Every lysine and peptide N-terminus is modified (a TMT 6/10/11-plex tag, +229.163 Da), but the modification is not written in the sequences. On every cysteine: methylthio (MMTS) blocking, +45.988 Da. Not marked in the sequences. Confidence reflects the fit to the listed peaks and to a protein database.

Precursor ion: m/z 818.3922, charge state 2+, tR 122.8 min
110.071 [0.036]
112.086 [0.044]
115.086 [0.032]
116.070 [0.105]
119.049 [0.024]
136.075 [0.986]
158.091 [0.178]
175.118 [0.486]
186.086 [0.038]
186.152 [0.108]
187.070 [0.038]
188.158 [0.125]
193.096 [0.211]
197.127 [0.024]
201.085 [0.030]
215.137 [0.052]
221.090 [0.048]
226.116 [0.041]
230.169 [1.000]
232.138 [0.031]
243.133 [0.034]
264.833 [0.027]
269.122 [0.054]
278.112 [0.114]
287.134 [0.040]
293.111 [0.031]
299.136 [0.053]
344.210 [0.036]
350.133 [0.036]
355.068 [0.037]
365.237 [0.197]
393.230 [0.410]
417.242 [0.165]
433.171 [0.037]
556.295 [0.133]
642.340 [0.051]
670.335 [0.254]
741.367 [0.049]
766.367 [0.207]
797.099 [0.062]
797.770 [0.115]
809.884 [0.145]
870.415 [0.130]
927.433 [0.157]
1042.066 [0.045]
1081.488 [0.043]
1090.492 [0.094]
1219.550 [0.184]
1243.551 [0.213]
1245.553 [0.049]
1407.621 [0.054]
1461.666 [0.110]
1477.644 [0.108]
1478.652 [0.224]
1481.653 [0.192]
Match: YYNAEGYELER (99%)
Mods: only the fixed ones
Molecular formula: C71[13C]4H107N16[15N]O24
Error: -4.9 ppm
Intensity explained: 78%
Bonds covered: 9 of 10
Source protein: ATP-binding cassette sub-family B member 6 (Abcb6, O70595)
Position in protein: 465-475
Order not shown by the fragments: L9-E10
Ion assignments: intact tag at 230.17 | immonium Y at 136.08 | y(1) at 175.12 | b(1) at 393.23 | b(3) at 670.34 | y(10) at 1243.55 | internal GY-CO at 193.10 | y(6) at 766.37 | a(1) at 365.24 | b(8) at 1219.55 | y(1)-NH3 at 158.09 | y(3) at 417.24 | b(6) at 927.43 | parent-NH3²⁺ at 809.88 | b(2) at 556.30 | b(5) at 870.42 | internal YN at 278.11 | b(10) at 1461.67 | b(7) at 1090.49 | internal EL-CO at 215.14 | a(3) at 642.34 | b(4) at 741.37 | internal GY at 221.09 | immonium R-NH3 at 112.09 | y(2)-NH3 at 287.13 | internal EG at 187.07 | internal NA at 186.09 | internal EGY at 350.13 | internal EL at 243.13 | internal YE at 293.11 | internal AE at 201.09

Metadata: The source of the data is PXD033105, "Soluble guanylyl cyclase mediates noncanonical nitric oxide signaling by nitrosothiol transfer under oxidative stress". Organisms in this study: Mus musculus and Rattus norvegicus. Enzyme: trypsin. Measured on Q Exactive HF.